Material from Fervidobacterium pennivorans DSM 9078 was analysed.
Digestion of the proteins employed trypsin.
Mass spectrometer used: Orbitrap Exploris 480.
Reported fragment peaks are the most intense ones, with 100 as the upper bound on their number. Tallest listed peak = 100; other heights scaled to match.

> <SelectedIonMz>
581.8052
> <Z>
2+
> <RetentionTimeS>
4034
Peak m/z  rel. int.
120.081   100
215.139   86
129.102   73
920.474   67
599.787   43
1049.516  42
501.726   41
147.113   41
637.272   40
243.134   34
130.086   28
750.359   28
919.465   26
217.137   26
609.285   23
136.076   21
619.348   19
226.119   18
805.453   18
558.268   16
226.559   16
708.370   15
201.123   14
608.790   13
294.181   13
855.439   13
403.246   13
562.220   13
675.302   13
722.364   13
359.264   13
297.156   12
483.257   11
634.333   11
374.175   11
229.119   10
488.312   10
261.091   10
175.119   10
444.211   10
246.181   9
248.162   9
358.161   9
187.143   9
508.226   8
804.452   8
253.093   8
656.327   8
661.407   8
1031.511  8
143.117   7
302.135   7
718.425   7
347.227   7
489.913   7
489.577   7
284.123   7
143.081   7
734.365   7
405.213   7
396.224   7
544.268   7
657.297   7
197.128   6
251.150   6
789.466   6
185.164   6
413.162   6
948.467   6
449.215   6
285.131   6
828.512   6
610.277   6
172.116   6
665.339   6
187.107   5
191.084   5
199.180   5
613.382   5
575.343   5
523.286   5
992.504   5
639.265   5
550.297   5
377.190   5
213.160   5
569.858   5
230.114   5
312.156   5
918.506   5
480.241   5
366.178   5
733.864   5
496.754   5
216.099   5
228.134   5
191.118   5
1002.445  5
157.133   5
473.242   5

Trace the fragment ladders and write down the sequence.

The precursor's neutral mass is 1161.596 Da, given m/z 581.8052 and charge 2+.

We read the y series from the C-terminus, starting from water plus a proton (19.018):
y1 147.113: +128.095 = K
y2 246.181: +99.068 = V
y3 359.264: +113.083 = L/I
y4 488.312: +129.048 = E
y5 619.348: +131.036 = M
y6 718.425: +99.077 = V
y7 805.453: +87.028 = S
y8 920.474: +115.021 = D
y9 1049.516: +129.042 = E
Subtracting the last y ion from MH+: 113.09 = L/I

b fragments, read from the N-terminus, starting with one proton (1.007):
b2 243.134: +242.127 = possibly E + L/I, or K + N
b3 358.161: +115.027 = D
b5 544.268: +186.107 = possibly S + V
b6 675.302: +131.034 = M

The matching peptide is IEDSVMELVK; 1161.595 Da is its calculated mass. These steps cannot tell L from I.

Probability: 0.99
Annotated peaks:
129.102 → y_1-H2O
130.086 → y_1-NH3
147.113 → y_1
215.139 → a_2
243.134 → b_2
246.181 → y_2
284.123 → internal DSV-H2O
302.135 → internal DSV
358.161 → b_3
359.264 → y_3
374.175 → internal MEL
473.242 → internal VMEL
488.312 → y_4
544.268 → b_5
619.348 → y_5
657.297 → b_6-H2O
675.302 → b_6
718.425 → y_6
805.453 → y_7
920.474 → y_8
1031.511 → y_9-H2O
1049.516 → y_9